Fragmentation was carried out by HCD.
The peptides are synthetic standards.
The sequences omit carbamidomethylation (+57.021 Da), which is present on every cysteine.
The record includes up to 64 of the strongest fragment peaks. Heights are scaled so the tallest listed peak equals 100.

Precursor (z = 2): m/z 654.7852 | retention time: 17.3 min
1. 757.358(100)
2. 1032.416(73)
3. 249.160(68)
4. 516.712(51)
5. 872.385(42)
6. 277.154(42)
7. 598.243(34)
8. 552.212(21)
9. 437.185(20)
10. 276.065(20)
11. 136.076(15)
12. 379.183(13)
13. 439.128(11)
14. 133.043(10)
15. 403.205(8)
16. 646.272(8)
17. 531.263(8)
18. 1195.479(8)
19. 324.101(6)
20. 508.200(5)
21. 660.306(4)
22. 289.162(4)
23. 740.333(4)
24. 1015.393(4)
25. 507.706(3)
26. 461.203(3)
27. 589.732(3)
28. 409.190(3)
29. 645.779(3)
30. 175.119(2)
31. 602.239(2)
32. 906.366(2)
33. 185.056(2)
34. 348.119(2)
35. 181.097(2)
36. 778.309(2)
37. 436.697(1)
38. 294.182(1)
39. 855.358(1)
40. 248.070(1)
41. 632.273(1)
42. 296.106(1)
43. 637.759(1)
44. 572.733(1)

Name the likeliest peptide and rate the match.
IYCDPEQNNR - firm, 99%

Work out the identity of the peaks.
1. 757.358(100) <y6>
2. 1032.416(73) <y8>
3. 249.160(68) <a2>
4. 516.712(51) <y8++>
5. 872.385(42) <y7>
6. 277.154(42) <b2>
7. 598.243(34) <y9++>
8. 552.212(21) <b4>
9. 437.185(20) <b3>
10. 276.065(20) <int. CD>
11. 136.076(15) <Y immonium>
12. 379.183(13) <y6++>
13. 439.128(11) <int. YCD>
14. 133.043(10) <C(cam) immonium>
15. 403.205(8) <y3>
16. 646.272(8) <precursor-NH3++>
17. 531.263(8) <y4>
18. 1195.479(8) <y9>
19. 324.101(6) <int. YC>
20. 508.200(5) <y8-NH3++>
21. 660.306(4) <y5>
22. 289.162(4) <y2>
23. 740.333(4) <y6-NH3>
24. 1015.393(4) <y8-NH3>
25. 507.706(3) <y8-H2O++>
26. 461.203(3) <unknown>
27. 589.732(3) <y9-NH3++>
28. 409.190(3) <a3>
29. 645.779(3) <precursor-H2O++>
30. 175.119(2) <y1>
31. 602.239(2) <unknown>
32. 906.366(2) <b7>
33. 185.056(2) <unknown>
34. 348.119(2) <unknown>
35. 181.097(2) <unknown>
36. 778.309(2) <b6>
37. 436.697(1) <y7++>
38. 294.182(1) <unknown>
39. 855.358(1) <y7-NH3>
40. 248.070(1) <int. CD-CO>
41. 632.273(1) <unknown>
42. 296.106(1) <int. YC-CO>
43. 637.759(1) <unknown>
44. 572.733(1) <unknown>

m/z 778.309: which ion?
m/z 778.309 is identified as b6, representing the first 6 residues (IYCDPE), charge 1+.

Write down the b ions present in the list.
b2, b3, b4, b6 and b7.

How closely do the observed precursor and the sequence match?
Theoretical m/z = 654.7855, thus error = -0.5 ppm.